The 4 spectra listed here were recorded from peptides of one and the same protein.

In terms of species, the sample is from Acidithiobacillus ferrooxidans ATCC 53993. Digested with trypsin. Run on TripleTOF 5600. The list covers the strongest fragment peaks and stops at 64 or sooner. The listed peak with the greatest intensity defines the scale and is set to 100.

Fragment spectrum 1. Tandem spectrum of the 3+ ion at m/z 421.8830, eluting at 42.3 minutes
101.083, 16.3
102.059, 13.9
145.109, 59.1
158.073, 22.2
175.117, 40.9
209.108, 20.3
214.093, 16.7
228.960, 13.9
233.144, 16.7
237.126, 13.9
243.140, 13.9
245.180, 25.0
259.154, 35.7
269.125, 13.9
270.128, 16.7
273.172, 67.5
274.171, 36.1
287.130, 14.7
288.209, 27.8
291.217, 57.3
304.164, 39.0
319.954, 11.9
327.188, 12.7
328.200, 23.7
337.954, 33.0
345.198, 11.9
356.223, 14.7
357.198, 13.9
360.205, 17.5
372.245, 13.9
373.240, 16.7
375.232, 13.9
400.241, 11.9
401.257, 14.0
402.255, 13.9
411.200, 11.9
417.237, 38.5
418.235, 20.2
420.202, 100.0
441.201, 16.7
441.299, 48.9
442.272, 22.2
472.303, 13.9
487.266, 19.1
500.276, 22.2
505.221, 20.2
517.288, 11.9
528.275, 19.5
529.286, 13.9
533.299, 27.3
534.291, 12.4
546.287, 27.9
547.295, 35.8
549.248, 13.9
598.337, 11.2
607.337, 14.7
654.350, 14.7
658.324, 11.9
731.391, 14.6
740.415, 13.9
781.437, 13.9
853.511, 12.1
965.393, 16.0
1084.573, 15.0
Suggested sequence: (+144.10)-QM(+15.99)IGQELER
Confidence: 0.99
Identified fragments: 145.109 = cleaved tag | 175.117 = y1 | 273.172 = b1 | 287.130 = y2-NH3 | 304.164 = y2 | 420.202 = b2 | 528.275 = y4-H2O | 546.287 = y4

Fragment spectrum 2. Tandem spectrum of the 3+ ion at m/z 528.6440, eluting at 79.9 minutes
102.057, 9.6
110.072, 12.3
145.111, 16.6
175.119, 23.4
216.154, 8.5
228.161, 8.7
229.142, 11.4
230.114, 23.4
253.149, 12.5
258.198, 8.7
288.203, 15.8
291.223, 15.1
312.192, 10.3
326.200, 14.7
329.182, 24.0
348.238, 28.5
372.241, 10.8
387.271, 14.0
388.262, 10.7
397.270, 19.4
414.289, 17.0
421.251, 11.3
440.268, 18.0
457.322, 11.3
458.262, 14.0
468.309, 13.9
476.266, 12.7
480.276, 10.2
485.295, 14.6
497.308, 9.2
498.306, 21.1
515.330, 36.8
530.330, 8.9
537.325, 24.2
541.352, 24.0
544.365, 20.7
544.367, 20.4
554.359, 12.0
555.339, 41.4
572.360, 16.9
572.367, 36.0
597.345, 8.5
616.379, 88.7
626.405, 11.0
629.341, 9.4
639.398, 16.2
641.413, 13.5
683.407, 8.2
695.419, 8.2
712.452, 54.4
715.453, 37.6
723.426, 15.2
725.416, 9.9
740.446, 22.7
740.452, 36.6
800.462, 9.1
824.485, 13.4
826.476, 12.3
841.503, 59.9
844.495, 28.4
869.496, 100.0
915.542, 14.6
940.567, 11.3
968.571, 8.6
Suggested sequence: (+144.10)-LRASPAEVTQVIR
Confidence: 0.99
Identified fragments: 145.111 = cleaved tag | 175.119 = y1 | 230.114 = int TQ | 258.198 = b1 | 288.203 = y2 | 326.200 = b5-H2O 2+ | 329.182 = int VTQ | 387.271 = y3 | 397.270 = b2-NH3 | 414.289 = b2 | 458.262 = y8 2+ | 468.309 = b3-NH3 | 476.266 = b8-NH3 2+ | 498.306 = y4-NH3 | 515.330 = y4 | 544.367 = a4 | 554.359 = b4-H2O | 555.339 = b4-NH3 | 572.367 = b4 | 616.379 = y5 | 715.453 = y6 | 723.426 = b6-NH3 | 740.452 = b6 | 826.476 = y7-H2O | 841.503 = a7 | 844.495 = y7 | 869.496 = b7 | 915.542 = y8 | 940.567 = a8 | 968.571 = b8

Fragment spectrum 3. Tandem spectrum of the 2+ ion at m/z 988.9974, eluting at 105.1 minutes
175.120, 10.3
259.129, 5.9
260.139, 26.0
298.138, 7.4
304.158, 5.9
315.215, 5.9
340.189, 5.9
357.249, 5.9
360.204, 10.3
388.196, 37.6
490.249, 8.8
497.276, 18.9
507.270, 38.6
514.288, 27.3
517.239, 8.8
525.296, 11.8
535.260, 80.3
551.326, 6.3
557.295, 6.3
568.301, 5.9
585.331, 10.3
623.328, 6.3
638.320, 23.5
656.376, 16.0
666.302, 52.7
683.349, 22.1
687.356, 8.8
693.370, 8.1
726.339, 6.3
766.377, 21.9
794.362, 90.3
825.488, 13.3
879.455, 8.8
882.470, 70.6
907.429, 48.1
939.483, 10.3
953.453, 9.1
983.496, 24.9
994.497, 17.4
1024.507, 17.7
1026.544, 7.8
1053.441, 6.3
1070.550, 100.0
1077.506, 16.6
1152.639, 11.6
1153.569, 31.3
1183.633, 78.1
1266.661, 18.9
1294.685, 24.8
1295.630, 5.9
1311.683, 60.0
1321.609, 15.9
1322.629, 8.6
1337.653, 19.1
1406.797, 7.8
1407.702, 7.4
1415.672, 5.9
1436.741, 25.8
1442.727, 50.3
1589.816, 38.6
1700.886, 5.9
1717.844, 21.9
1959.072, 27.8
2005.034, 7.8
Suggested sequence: (+144.10)-DQFMQISTPEAAPLER
Confidence: 0.99
Identified fragments: 175.120 = y1 | 260.139 = b1 | 298.138 = int PEA | 304.158 = y2 | 340.189 = int PLE | 360.204 = a2 | 388.196 = b2 | 497.276 = y4-NH3 | 507.270 = a3 | 535.260 = b3 | 568.301 = y5-NH3 | 585.331 = y5 | 656.376 = y6 | 666.302 = b4 | 794.362 = b5 | 879.455 = a6 | 882.470 = y8 | 907.429 = b6 | 983.496 = y9 | 994.497 = b7 | 1070.550 = y10 | 1077.506 = b8-H2O | 1183.633 = y11 | 1294.685 = y12-NH3 | 1311.683 = y12 | 1321.609 = b10 | 1442.727 = y13 | 1589.816 = y14 | 1717.844 = y15

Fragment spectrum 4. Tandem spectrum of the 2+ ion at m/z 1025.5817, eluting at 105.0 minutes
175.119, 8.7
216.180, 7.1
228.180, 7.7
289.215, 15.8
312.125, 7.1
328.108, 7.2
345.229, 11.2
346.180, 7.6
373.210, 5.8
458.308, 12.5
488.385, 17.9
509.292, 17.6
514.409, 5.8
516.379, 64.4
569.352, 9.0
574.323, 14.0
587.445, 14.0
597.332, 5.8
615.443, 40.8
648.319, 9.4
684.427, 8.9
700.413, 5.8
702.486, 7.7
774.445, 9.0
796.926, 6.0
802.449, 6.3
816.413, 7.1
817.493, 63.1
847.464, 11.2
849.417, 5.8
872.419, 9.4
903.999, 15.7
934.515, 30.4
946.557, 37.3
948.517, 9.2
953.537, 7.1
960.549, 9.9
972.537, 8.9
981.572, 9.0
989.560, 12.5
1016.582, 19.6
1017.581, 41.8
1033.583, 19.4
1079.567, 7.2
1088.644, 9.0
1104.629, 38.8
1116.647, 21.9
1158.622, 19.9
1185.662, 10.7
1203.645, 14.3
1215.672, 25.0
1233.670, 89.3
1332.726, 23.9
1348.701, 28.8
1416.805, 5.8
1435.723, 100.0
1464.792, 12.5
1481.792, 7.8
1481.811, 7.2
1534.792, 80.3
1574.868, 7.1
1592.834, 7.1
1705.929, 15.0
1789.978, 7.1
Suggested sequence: (+144.10)-VK(+144.10)VSDEAVSFNQLIGR
Confidence: 0.99
Identified fragments: 175.119 = y1 | 216.180 = a1 | 345.229 = y3 | 458.308 = y4 | 488.385 = a2 | 516.379 = b2 | 569.352 = y5-NH3 | 587.445 = a3 | 615.443 = b3 | 700.413 = y6 | 702.486 = b4 | 796.926 = b12 2+ | 817.493 = b5 | 847.464 = y7 | 903.999 = y15 2+ | 934.515 = y8 | 946.557 = b6 | 1016.582 = precursor-H2O 2+ | 1017.581 = b7 | 1033.583 = y9 | 1104.629 = y10 | 1116.647 = b8 | 1185.662 = b9-H2O | 1215.672 = y11-H2O | 1233.670 = y11 | 1332.726 = b10-H2O | 1348.701 = y12 | 1435.723 = y13 | 1464.792 = b11 | 1534.792 = y14 | 1574.868 = b12-H2O | 1592.834 = b12 | 1705.929 = b13 | 1789.978 = y15-NH3

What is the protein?
Trigger factor (tig, B7J789).

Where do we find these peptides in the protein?
DQFMQISTPEAAPLER (5-20), QMIGQELER (311-319), LRASPAEVTQVIR (355-367), VKVSDEAVSFNQLIGR (410-425).

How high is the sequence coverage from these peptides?
The covered part amounts to 54 of 434 residues (12%).